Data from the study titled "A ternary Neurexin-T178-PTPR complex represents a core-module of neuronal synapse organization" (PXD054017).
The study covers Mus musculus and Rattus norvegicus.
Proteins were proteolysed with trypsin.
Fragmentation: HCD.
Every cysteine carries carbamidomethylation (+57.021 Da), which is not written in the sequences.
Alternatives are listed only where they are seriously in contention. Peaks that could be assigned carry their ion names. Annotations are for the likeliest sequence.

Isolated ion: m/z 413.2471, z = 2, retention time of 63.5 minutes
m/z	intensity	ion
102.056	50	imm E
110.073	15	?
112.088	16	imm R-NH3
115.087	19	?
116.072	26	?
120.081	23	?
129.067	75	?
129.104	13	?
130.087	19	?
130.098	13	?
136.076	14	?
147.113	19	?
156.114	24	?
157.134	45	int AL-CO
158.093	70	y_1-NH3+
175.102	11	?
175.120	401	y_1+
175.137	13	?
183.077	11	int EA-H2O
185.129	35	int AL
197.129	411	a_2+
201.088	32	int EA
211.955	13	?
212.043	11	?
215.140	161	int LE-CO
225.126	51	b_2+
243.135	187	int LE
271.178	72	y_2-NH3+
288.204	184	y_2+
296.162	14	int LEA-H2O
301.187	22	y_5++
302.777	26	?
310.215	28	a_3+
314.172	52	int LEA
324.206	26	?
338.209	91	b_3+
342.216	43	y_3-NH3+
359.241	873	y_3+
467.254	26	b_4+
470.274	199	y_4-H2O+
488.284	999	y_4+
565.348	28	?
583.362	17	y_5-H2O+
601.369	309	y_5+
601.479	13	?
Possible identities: {"[-17.0265]-QILEALR": "firm"}
Mods: cyclisation to pyroglutamate on the N-terminus
Molecular formula: C37H64N10O11
Theoretical neutral mass: 824.4756 Da
Intensity explained: 92%
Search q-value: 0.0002
Observed mass: 824.480 Da